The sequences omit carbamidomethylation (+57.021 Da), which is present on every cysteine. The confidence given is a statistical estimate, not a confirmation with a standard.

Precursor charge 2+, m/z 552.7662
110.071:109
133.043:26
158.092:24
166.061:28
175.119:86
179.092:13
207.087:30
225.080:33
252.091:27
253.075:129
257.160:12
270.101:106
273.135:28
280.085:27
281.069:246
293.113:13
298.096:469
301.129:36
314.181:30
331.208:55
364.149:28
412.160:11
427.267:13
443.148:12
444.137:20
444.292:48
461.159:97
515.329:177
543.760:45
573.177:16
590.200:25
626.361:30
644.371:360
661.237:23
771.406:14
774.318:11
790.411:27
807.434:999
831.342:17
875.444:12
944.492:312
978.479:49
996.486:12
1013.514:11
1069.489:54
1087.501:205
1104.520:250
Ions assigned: 175.119 y1, 331.208 y3, 444.292 y4, 515.329 y5, 644.371 y6, 807.434 y7, 944.492 y8, 298.096 b2, 461.159 b3, 590.200 b4, 661.237 b5, 774.318 b6, 831.342 b7, 158.092 y1-NH3, 257.160 y2-NH3, 314.181 y3-NH3, 427.267 y4-NH3, 626.361 y6-H2O, 790.411 y7-NH3, 280.085 b2-H2O, 443.148 b3-H2O, 133.043 a1, 270.101 a2, 543.760 precursor-H2O++, 1104.520 precursor, 273.135 internal HY-CO, 293.113 internal YE, 301.129 internal HY, 364.149 internal YEA, 110.071 imm H
Candidate: CHYEALGVR (99%)
Matched intensity: 79% | Backbone bonds with an ion: 8 of 8 | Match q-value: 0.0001

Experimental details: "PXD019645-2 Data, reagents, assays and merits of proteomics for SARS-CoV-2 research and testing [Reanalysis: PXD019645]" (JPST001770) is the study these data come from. Enzyme: trypsin. Acquisition was done on Orbitrap Fusion Lumos.